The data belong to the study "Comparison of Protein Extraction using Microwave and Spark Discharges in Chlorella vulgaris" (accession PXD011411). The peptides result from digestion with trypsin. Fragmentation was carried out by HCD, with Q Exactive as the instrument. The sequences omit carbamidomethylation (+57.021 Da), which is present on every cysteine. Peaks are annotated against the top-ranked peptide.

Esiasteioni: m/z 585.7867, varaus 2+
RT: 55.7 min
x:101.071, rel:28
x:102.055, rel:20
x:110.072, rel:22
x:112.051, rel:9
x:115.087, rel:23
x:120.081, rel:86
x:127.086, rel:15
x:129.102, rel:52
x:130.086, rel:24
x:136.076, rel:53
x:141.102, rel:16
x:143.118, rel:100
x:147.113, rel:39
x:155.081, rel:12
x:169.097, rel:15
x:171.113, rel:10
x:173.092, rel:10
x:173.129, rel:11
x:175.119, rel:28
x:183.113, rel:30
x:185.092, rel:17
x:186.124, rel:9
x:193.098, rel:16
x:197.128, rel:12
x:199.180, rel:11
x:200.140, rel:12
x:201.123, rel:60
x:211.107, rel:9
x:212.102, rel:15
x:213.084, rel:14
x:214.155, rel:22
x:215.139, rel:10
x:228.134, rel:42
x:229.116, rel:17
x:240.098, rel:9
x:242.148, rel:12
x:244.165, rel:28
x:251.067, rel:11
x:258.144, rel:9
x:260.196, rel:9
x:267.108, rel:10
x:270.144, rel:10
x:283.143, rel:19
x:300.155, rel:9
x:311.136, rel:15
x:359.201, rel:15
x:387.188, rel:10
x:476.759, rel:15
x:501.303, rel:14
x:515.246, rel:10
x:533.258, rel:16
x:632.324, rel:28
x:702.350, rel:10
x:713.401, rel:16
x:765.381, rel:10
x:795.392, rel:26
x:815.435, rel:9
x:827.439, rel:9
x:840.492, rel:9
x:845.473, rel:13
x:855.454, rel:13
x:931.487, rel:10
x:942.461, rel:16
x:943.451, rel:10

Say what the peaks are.
101.071 → imm. Q
102.055 → a1
120.081 → imm. F
129.102 → y1-18
130.086 → y1-17
136.076 → imm. Y
147.113 → y1
201.123 → a2
211.107 → b2-18
229.116 → b2
258.144 → y2-18
387.188 → y3-17
515.246 → y4-18
533.258 → y4
632.324 → y5
795.392 → y6
942.461 → y7

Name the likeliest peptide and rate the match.
1. EVFYVEQEK 99%

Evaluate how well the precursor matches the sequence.
Taking 585.7875 as the calculated m/z, the error equals -1.4 ppm.

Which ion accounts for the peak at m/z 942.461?
That peak, m/z 942.461, is y7: the last 7 residues (FYVEQEK), charge 1+.

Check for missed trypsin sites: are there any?
There are none.

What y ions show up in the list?
y1, y4, y5, y6 and y7.